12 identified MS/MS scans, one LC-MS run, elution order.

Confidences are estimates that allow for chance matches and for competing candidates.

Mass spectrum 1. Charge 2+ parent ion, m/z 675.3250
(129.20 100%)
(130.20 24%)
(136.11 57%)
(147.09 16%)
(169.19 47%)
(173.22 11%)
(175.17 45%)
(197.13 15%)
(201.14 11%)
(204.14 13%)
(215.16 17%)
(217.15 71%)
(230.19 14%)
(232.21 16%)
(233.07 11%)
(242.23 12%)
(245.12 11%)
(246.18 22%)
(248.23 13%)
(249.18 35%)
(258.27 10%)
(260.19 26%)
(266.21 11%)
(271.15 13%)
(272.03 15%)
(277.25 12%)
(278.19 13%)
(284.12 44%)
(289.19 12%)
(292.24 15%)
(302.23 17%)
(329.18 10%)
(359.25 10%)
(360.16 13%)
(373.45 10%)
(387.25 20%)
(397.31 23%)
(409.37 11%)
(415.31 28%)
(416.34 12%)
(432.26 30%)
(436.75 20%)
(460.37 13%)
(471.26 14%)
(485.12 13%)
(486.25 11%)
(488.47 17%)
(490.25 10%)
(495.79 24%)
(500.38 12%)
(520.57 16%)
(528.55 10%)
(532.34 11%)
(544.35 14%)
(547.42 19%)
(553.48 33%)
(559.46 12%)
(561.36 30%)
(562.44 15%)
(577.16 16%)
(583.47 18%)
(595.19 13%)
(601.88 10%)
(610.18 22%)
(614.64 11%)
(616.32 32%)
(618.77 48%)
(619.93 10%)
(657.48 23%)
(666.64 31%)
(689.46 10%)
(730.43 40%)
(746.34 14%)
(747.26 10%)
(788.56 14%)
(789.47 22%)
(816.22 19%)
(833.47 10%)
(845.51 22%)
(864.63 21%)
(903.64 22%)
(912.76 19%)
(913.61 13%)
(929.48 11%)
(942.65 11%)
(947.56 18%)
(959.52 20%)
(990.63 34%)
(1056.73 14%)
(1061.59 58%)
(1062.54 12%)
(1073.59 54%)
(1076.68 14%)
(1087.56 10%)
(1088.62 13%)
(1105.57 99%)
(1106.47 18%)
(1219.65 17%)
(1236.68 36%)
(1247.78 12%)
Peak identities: 175.17 [y1]; 217.15 [a2]; 245.12 [b2]; 360.16 [b3]; 415.31 [y3-NH3]; 432.26 [y3]; 553.48 [y9++]; 561.36 [y4 or b5]; 618.77 [y10++]; 666.64 [precursor-H2O++]; 789.47 [y6 or b7]; 903.64 [y7]; 990.63 [y8]; 1105.57 [y9]; 1106.47 [y9 isotope]; 1236.68 [y10]
First choice: IMDSNDLEKER
Assignment confidence: 99%

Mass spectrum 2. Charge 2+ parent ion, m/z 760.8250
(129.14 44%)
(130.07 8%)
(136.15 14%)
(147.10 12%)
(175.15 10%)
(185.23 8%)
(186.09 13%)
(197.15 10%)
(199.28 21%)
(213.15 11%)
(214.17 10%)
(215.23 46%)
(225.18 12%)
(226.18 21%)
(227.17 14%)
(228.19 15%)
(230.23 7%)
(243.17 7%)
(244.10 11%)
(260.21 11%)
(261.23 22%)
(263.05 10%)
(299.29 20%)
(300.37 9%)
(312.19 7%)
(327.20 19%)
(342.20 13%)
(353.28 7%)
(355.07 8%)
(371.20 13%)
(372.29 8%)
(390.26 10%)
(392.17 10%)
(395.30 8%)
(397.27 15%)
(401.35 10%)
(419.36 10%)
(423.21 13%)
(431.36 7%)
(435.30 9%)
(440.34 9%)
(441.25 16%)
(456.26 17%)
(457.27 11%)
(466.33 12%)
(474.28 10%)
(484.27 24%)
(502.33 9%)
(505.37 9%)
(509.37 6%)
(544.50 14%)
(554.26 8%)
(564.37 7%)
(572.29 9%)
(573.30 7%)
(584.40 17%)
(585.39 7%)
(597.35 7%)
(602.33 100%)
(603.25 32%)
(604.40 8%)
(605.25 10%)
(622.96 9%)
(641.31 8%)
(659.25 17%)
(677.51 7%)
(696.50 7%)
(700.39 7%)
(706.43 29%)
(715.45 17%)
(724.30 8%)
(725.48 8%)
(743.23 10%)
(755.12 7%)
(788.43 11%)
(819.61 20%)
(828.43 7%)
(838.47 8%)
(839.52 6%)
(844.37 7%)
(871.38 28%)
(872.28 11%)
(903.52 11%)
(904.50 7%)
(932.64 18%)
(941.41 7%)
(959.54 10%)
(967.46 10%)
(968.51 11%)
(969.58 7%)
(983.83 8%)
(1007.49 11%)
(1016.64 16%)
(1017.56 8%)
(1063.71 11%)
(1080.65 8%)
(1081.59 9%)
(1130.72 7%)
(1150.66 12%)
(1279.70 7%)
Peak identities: 129.14 [y1-H2O]; 147.10 [y1]; 215.23 [a2]; 225.18 [b2-H2O]; 244.10 [y2-NH3]; 261.23 [y2]; 390.26 [y3]; 397.27 [b4-H2O]; 505.37 [y4]; 584.40 [y5-H2O]; 602.33 [y5]; 603.25 [y5 isotope]; 659.25 [b6-H2O]; 677.51 [b6]; 696.50 [y12++]; 715.45 [y6]; 788.43 [b7-H2O]; 844.37 [y7]; 941.41 [y8-H2O]; 959.54 [y8]; 1016.64 [b9]; 1017.56 [b9 isotope]
First choice: ELGDM(ox)DEIPDENK
Assignment confidence: 99%

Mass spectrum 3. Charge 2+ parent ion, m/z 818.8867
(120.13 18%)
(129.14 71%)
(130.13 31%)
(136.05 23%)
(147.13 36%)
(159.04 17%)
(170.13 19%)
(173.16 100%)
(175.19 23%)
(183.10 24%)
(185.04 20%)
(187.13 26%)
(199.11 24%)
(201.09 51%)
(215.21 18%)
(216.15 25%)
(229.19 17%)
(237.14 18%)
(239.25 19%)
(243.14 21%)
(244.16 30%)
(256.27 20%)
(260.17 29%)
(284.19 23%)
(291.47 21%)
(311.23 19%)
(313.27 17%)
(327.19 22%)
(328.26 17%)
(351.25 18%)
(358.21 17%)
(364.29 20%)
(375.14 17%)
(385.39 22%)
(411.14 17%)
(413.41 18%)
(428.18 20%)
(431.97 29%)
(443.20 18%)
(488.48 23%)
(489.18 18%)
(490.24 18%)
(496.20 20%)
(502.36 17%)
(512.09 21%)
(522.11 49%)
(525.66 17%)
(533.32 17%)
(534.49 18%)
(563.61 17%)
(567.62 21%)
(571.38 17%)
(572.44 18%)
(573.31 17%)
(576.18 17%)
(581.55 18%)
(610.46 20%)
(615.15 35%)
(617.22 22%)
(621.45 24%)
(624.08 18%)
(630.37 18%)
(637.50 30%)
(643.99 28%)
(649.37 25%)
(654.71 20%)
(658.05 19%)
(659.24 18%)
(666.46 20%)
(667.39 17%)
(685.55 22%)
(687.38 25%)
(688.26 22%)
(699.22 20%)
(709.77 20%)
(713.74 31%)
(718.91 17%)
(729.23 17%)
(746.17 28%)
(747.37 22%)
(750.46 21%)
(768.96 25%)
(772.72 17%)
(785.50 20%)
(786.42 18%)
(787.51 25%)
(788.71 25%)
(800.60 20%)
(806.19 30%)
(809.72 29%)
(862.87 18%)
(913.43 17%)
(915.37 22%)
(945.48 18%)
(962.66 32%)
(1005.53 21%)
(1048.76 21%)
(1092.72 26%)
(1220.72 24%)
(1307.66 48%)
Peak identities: 120.13 [immonium F]; 129.14 [y1-H2O]; 147.13 [y1]; 173.16 [a2]; 183.10 [b2-H2O]; 201.09 [b2]; 243.14 [y2-NH3]; 260.17 [y2]; 358.21 [y3-NH3]; 375.14 [y3]; 522.11 [y4]; 621.45 [y5]; 718.91 [y13++]; 1005.53 [y8]; 1307.66 [y12]
First choice: SLESGASSC(cam)HVFDLK
Assignment confidence: 99%

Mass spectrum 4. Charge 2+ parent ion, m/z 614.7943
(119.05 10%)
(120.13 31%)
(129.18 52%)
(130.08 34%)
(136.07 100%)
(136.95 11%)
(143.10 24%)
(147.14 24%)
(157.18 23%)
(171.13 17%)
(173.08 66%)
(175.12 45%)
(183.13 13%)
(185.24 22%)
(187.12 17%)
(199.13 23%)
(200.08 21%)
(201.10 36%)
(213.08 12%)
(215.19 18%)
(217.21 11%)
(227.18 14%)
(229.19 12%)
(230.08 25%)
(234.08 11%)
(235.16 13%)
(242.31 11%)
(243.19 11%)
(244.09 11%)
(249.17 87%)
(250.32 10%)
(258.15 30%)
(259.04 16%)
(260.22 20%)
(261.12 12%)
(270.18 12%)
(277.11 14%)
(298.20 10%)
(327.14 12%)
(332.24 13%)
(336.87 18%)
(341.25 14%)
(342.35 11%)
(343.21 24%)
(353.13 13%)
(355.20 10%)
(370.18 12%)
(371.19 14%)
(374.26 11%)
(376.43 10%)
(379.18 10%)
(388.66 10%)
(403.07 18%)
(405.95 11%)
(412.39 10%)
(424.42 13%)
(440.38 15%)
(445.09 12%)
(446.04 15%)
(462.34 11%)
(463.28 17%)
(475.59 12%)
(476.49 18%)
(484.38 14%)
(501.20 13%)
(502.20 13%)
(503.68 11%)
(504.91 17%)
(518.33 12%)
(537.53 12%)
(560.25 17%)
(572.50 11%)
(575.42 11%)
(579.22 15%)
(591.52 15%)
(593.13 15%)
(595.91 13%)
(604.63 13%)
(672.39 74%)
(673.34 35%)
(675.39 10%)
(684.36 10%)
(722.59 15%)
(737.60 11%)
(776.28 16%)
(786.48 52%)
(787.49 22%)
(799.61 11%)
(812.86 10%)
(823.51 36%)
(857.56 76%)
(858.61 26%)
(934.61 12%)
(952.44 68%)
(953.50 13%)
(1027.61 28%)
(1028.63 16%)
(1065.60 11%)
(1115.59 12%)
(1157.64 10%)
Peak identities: 120.13 [immonium F]; 129.18 [y1-H2O]; 136.07 [immonium Y]; 147.14 [y1]; 201.10 [a2]; 229.19 [b2]; 243.19 [y2-H2O]; 244.09 [y2-NH3]; 343.21 [b3]; 374.26 [y3]; 684.36 [y5]; 1115.59 [y9]
First choice: IDNSDFYINK
Assignment confidence: 90%

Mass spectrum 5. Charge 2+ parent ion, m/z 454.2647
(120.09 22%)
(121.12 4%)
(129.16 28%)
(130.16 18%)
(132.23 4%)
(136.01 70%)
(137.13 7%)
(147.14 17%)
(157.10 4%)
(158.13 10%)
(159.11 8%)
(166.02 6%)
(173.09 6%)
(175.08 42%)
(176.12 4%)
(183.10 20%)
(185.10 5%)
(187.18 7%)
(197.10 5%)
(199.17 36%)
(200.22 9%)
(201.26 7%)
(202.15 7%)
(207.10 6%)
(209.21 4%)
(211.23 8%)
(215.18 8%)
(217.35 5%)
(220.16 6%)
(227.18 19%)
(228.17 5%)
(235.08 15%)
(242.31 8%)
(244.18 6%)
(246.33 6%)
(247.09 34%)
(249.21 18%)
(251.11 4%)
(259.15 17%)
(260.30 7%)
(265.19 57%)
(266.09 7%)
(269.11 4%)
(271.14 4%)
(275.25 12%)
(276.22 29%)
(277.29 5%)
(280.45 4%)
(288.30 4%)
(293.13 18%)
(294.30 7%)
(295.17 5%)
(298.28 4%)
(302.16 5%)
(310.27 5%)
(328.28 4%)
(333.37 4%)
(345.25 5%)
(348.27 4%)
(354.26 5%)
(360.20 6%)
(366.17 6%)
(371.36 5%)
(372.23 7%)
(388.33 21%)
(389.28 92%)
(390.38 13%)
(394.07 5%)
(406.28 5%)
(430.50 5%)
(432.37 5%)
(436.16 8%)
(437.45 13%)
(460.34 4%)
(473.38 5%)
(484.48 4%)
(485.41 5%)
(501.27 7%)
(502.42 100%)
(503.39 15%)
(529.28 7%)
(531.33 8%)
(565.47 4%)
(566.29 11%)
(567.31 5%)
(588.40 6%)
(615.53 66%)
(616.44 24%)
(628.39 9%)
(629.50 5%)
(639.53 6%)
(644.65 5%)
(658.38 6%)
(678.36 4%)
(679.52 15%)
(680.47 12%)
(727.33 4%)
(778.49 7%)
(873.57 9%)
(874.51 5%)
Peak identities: 136.01 [immonium Y]; 157.10 [y1-H2O]; 158.13 [y1-NH3]; 175.08 [y1]; 259.15 [y2-NH3]; 265.19 [a2]; 275.25 [b2-H2O]; 276.22 [y2]; 293.13 [b2]; 372.23 [y3-NH3]; 388.33 [b3-H2O]; 389.28 [y3]; 390.38 [y3 isotope]; 406.28 [b3]; 501.27 [b4-H2O]; 502.42 [y4]; 503.39 [y4 isotope]; 615.53 [y5]; 616.44 [y5 isotope]; 778.49 [y6]
First choice: EYLLLTR
Assignment confidence: 99%

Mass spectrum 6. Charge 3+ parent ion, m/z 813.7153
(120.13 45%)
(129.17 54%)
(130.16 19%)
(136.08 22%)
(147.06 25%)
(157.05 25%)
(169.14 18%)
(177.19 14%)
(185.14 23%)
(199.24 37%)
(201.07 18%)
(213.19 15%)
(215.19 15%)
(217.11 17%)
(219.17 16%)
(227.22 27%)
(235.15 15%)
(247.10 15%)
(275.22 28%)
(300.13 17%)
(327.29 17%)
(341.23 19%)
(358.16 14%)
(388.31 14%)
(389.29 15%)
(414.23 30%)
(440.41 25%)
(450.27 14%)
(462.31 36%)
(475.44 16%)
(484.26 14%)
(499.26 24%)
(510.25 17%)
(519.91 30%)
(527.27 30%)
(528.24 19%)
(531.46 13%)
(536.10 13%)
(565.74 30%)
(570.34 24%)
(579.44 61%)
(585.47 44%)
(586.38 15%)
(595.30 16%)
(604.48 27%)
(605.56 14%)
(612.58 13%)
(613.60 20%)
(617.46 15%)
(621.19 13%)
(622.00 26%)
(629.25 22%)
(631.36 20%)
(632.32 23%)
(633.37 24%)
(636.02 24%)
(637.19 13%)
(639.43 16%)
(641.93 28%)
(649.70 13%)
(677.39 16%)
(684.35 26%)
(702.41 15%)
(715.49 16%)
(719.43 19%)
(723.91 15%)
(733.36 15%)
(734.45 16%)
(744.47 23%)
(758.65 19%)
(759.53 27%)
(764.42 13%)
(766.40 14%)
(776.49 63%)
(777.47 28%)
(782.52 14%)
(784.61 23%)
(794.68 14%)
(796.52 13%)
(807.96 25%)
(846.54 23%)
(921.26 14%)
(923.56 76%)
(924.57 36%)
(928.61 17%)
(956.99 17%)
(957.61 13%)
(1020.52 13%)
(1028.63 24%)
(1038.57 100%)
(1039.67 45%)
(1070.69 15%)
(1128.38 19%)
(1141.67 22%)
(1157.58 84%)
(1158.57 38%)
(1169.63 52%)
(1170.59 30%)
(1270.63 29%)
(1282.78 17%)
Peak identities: 120.13 [immonium F]; 129.17 [y1-H2O]; 147.06 [y1]; 185.14 [b2]; 275.22 [y2]; 300.13 [b3]; 388.31 [y3]; 414.23 [b4]; 450.27 [b8++]; 462.31 [y8++]; 475.44 [y4]; 510.25 [b5-NH3]; 527.27 [b5]; 579.44 [b10++]; 585.47 [y10++]; 604.48 [y5]; 605.56 [y5 isotope]; 636.02 [b11++]; 641.93 [y11++]; 702.41 [y6-NH3]; 719.43 [y6]; 766.40 [b7-H2O]; 776.49 [y7]; 777.47 [y7 isotope]; 807.96 [precursor-H2O+++]; 923.56 [y8]; 924.57 [y8 isotope]; 956.99 [y16++]; 1020.52 [y9-H2O]; 1038.57 [y9]; 1039.67 [y9 isotope]; 1070.69 [y18++]; 1128.38 [y19++]; 1157.58 [b10]; 1158.57 [b10 isotope]; 1169.63 [y10]; 1170.59 [y10 isotope]; 1270.63 [b11]; 1282.78 [y11]
First choice: SPDNIKEDEEIMDFGDESIKK
Assignment confidence: 99%

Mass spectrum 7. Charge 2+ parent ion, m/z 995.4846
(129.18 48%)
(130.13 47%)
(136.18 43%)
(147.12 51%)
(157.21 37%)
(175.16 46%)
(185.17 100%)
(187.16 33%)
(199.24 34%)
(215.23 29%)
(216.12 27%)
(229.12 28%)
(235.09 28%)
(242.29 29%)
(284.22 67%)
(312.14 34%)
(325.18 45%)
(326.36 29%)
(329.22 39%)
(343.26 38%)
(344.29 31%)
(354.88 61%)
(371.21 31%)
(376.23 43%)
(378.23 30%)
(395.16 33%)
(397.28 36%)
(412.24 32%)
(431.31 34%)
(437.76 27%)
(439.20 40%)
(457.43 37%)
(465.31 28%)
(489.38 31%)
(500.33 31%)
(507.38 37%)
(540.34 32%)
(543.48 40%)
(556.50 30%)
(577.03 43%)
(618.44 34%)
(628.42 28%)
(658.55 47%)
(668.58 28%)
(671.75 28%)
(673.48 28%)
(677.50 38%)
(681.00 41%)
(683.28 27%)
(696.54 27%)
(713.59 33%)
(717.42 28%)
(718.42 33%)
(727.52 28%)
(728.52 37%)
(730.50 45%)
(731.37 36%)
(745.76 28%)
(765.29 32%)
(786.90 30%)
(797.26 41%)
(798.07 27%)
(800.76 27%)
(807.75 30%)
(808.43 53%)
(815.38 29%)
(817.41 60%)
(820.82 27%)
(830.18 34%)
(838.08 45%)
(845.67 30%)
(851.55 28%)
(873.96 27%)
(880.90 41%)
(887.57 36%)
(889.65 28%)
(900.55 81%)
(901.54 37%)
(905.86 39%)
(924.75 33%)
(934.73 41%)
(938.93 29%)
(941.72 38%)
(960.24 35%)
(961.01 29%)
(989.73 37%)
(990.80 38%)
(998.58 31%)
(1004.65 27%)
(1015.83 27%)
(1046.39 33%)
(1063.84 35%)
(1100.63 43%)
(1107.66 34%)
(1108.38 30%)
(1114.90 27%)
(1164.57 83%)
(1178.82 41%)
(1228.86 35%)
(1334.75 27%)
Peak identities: 147.12 [y1]; 157.21 [a2]; 185.17 [b2]; 284.22 [b3]; 378.23 [y3]; 397.28 [b4]; 507.38 [y4]; 628.42 [a7]; 938.93 [y18++]; 1107.66 [y9]; 1164.57 [y10]; 1334.75 [y12]
First choice: IAVLSGDGIGPEVM(ox)QEAC(cam)K
Assignment confidence: 99%

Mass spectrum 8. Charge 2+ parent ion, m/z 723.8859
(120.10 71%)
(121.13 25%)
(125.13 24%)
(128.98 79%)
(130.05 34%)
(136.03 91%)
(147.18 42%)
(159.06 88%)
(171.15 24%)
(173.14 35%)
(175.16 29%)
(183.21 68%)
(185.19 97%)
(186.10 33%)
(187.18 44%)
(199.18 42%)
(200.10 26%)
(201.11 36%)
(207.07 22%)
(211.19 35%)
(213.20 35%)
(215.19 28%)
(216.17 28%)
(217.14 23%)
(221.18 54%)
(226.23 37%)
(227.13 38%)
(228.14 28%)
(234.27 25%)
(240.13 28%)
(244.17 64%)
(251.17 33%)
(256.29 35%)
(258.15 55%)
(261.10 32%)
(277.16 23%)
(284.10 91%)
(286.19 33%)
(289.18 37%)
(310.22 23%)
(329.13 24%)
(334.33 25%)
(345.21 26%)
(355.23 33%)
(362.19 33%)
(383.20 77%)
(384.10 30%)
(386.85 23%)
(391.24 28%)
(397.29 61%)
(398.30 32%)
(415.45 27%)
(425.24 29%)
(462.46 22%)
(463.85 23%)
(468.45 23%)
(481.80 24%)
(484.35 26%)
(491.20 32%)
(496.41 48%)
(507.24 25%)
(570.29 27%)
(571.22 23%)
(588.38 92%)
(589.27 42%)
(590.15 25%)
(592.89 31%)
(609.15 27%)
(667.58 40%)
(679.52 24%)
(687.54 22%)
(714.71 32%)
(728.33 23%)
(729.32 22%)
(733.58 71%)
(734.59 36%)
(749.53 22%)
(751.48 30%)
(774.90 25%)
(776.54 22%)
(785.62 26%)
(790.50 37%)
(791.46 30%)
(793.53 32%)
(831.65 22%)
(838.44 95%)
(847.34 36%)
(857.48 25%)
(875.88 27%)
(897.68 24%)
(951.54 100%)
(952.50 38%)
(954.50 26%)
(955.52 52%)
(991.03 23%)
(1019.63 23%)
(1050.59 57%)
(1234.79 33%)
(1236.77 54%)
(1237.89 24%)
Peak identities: 136.03 [immonium Y]; 147.18 [y1]; 159.06 [immonium W]; 183.21 [a2]; 211.19 [b2]; 261.10 [y2]; 345.21 [y3-NH3]; 362.19 [y3]; 397.29 [b3]; 468.45 [a4]; 491.20 [y4]; 496.41 [b4]; 588.38 [y5]; 589.27 [y5 isotope]; 667.58 [y11++]; 714.71 [precursor-H2O++]; 751.48 [y6]; 838.44 [y7]; 951.54 [y8]; 952.50 [y8 isotope]; 1050.59 [y9]; 1236.77 [y10]; 1237.89 [y10 isotope]
First choice: LPWVISYPETNK
Assignment confidence: 99%

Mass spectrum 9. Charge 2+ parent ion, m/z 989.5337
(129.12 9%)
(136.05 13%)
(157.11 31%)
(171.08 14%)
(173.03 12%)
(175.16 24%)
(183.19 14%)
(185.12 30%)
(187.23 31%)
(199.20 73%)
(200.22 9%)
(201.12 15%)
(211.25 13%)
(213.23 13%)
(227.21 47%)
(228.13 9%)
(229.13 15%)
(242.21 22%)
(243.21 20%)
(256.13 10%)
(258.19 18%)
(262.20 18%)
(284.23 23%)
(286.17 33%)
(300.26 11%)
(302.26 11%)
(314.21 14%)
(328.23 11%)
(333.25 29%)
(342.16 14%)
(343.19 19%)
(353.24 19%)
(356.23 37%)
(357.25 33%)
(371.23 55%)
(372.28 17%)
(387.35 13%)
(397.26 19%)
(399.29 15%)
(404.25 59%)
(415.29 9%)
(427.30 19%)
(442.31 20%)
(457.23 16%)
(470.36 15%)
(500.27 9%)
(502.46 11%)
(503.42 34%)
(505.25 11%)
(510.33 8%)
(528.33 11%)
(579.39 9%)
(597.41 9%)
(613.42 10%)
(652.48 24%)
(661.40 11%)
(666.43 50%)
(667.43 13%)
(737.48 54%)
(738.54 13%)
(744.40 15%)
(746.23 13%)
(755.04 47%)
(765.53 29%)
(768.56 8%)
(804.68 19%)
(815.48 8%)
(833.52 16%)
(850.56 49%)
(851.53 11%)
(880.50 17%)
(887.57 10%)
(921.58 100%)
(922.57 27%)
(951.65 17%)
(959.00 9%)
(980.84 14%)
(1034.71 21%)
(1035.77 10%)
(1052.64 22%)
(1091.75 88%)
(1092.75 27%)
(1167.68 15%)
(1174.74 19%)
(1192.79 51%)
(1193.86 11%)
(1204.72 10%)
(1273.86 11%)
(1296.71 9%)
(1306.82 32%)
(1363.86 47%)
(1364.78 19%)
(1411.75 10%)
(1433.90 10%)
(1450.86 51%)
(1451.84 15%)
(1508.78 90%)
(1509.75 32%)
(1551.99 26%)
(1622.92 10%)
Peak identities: 136.05 [immonium Y]; 157.11 [y1-H2O]; 175.16 [y1]; 199.20 [a2]; 227.21 [b2]; 262.20 [y2]; 328.23 [a3]; 333.25 [y3]; 356.23 [b3]; 399.29 [a4]; 404.25 [y4]; 427.30 [b4]; 503.42 [y5]; 510.33 [b5-H2O]; 528.33 [b5]; 597.41 [b6-H2O]; 666.43 [y6]; 667.43 [y6 isotope]; 737.48 [y7]; 738.54 [y7 isotope]; 768.56 [b8-H2O]; 833.52 [y8-NH3]; 850.56 [y8]; 851.53 [y8 isotope]; 887.57 [b9]; 921.58 [y9]; 922.57 [y9 isotope]; 980.84 [precursor-H2O++]; 1034.71 [y10]; 1035.77 [y10 isotope]; 1091.75 [y11]; 1092.75 [y11 isotope]; 1174.74 [y12-H2O]; 1192.79 [y12]; 1193.86 [y12 isotope]; 1306.82 [y13]; 1363.86 [y14]; 1364.78 [y14 isotope]; 1450.86 [y15]; 1451.84 [y15 isotope]; 1551.99 [y16]; 1622.92 [y17]
First choice: LIEATSGNTGIALAYVAASR
Assignment confidence: 99%

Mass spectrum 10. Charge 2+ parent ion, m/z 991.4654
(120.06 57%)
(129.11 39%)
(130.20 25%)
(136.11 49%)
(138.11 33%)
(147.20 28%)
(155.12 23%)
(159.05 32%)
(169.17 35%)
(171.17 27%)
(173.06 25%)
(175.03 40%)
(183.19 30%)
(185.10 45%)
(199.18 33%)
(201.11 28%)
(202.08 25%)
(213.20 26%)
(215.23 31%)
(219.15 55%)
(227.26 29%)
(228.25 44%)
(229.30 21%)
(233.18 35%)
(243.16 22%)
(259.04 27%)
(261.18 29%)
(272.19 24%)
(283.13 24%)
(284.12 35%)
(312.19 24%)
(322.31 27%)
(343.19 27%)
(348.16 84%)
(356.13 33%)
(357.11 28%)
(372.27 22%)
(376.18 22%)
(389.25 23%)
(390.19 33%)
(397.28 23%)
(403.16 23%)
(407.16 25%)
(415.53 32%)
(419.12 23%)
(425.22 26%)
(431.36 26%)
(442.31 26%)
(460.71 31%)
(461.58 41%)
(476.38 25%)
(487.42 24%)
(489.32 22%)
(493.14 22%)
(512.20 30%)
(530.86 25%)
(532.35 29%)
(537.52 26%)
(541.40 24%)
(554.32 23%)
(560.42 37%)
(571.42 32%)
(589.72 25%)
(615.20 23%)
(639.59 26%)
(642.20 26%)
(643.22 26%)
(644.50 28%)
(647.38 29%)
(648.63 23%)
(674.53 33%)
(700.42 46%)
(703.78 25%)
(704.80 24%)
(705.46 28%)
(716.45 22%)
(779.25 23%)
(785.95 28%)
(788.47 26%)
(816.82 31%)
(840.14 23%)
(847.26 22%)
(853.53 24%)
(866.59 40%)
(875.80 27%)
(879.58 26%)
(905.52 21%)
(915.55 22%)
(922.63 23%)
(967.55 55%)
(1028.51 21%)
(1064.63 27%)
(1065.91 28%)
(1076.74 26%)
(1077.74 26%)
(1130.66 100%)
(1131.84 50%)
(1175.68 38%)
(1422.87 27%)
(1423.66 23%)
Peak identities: 120.06 [immonium F]; 129.11 [y1-H2O]; 136.11 [immonium Y]; 147.20 [y1]; 201.11 [b2-H2O]; 219.15 [b2]; 348.16 [b3]; 532.35 [a5]; 554.32 [y4-NH3]; 560.42 [b5]; 571.42 [y4]; 700.42 [y5]; 705.46 [b6-H2O]; 853.53 [y7-NH3]; 1130.66 [y9]; 1131.84 [y9 isotope]; 1422.87 [y11]
First choice: AM(ox)EIVYEPYGLENYFK
Assignment confidence: 99%

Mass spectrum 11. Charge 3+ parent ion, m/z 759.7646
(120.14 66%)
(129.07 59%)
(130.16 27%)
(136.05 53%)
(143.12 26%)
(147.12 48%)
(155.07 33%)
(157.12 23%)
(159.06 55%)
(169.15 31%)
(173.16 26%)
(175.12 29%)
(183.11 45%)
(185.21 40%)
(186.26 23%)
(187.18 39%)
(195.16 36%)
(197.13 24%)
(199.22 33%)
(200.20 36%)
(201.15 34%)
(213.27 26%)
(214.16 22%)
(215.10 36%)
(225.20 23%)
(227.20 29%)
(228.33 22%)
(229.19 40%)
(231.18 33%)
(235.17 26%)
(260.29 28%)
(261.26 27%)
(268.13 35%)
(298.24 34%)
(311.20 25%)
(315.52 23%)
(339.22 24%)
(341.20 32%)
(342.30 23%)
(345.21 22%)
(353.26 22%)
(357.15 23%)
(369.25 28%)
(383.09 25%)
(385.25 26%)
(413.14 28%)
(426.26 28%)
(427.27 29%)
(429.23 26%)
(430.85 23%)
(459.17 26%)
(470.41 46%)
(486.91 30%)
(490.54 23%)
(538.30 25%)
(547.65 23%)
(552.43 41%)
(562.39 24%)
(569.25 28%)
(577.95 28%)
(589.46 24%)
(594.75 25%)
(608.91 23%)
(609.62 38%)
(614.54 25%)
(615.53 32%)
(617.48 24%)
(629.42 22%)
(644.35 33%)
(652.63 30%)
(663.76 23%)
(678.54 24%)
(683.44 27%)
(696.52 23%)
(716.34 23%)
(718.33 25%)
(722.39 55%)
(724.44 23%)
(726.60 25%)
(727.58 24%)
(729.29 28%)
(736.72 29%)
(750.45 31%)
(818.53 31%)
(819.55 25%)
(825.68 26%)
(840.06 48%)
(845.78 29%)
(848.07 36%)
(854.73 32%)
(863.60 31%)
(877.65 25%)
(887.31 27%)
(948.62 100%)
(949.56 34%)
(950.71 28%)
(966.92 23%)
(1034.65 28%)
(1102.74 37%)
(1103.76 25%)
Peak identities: 129.07 [y1-H2O]; 136.05 [immonium Y]; 147.12 [y1]; 183.11 [a2]; 268.13 [b3]; 608.91 [b12++]; 696.52 [b7]; 722.39 [y20+++]; 848.07 [y15++]; 948.62 [y8]; 949.56 [y8 isotope]
First choice: IPGLAMILVGNHIPSQIYVNK
Assignment confidence: 90%

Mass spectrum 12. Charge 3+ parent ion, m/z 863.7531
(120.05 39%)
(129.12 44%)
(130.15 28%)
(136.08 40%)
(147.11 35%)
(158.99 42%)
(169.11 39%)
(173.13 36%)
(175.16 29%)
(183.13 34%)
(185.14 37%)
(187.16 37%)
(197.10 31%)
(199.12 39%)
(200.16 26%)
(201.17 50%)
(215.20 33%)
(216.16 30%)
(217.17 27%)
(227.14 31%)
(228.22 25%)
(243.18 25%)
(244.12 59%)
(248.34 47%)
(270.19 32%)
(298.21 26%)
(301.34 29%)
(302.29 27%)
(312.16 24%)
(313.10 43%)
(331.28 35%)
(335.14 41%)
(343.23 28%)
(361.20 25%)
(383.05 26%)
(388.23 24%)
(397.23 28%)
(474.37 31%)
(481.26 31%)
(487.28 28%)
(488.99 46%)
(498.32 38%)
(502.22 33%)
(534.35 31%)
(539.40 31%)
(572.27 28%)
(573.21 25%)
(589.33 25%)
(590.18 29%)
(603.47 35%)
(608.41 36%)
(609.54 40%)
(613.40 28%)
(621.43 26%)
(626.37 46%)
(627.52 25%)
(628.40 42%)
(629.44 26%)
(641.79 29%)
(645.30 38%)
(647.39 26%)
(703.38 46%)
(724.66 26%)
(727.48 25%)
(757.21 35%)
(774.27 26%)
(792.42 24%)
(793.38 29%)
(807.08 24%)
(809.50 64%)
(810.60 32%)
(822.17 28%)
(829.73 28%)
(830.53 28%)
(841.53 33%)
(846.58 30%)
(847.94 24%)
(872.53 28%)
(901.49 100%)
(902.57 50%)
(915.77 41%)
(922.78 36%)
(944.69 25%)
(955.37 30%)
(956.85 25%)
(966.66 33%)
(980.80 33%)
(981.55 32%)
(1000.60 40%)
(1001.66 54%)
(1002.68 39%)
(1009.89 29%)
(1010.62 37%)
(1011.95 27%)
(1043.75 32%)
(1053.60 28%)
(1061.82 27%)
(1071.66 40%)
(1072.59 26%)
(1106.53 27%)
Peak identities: 120.05 [immonium F]; 129.12 [y1-H2O]; 136.08 [immonium Y]; 147.11 [y1]; 244.12 [b2]; 331.28 [b3]; 335.14 [y3]; 498.32 [y4]; 645.30 [y5]; 724.66 [b15++]; 830.53 [y7 or a8]; 901.49 [y8]; 902.57 [y8 isotope]; 1000.60 [y9]; 1053.60 [y10-H2O]; 1071.66 [y10]; 1072.59 [y10 isotope]
First choice: NESVTILTATSGDTGAAVANAFYGMK
Assignment confidence: 90%

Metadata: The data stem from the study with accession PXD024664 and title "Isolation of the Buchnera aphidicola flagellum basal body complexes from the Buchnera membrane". organism=Buchnera aphidicola str. APS (Acyrthosiphon pisum). Conditions of this sample: strain: APS (symbiont of Acyrthosiphon pisum); material: Buchnera cells isolated from pea aphids; host: Acyrthosiphon pisum line LSR1, 4th instar. enzyme=trypsin. The spectra were recorded on Orbitrap Fusion. Fragment masses are of low resolution, good to about 0.5 m/z.